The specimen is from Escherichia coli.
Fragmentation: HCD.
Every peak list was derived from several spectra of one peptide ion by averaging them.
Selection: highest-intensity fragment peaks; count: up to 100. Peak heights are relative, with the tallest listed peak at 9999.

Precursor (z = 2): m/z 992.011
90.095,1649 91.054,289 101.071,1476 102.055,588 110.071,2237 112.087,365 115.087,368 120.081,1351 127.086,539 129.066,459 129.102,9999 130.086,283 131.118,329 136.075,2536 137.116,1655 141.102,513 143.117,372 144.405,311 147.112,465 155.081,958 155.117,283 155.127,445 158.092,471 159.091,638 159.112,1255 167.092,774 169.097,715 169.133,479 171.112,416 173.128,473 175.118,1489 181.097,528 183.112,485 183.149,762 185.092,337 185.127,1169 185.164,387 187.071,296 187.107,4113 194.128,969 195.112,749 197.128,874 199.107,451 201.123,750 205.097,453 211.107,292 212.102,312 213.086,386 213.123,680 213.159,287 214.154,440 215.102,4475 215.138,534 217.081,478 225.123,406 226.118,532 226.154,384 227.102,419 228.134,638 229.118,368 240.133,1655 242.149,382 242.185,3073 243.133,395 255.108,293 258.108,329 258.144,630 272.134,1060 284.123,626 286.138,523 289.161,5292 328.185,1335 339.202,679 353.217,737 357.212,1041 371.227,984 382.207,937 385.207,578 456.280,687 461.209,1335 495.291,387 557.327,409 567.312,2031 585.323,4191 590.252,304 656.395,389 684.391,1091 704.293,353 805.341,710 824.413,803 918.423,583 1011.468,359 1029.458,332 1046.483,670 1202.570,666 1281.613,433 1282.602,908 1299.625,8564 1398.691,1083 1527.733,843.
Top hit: DVLKEVPGVQLTNEGDNR (0.99)
Formula: C83H139N25O31 | Matched intensity: 61% | Bonds covered: 14 of 17 | Species: Escherichia coli
Identified fragments: {"y12": 1299.625, "y2": 289.161, "b2": 215.102, "b5": 585.323, "a2": 187.107, "internal-LK": 242.185, "b5-H2O": 567.312, "internal-KE-H2O": 240.133, "y1": 175.118, "immonium Q": 101.071, "b3": 328.185, "y4": 461.209, "b6": 684.391, "y13": 1398.691, "y2-NH3": 272.134, "internal-KEV": 357.212, "internal-LKE": 371.227, "internal-PG": 155.081, "internal-PGVQ": 382.207, "y12-NH3": 1282.602, "internal-VP": 197.128, "y14": 1527.733, "internal-EV-CO": 201.123, "internal-VPGV": 353.217, "y7": 805.341, "b4": 456.280, "internal-KEV-H2O": 339.202, "y9": 1046.483, "y11": 1202.570, "internal-VQ": 228.134, "internal-KE": 258.144, "immonium E": 102.055, "y8": 918.423, "internal-PG-CO": 127.086, "internal-LT": 215.138, "internal-VP-CO": 169.133, "y1-NH3": 158.092, "internal-QL-CO": 214.154, "y12-H2O": 1281.613, "a5": 557.327, "a6": 656.395, "internal-VL-CO": 185.164, "internal-PGVQL": 495.291, "internal-QL": 242.149, "internal-EV": 229.118, "immonium R-NH3": 112.087, "y6": 704.293, "y9-NH3": 1029.458, "y5": 590.252, "internal-EG": 187.071, "internal-EV-H2O": 211.107, "internal-VL": 213.159}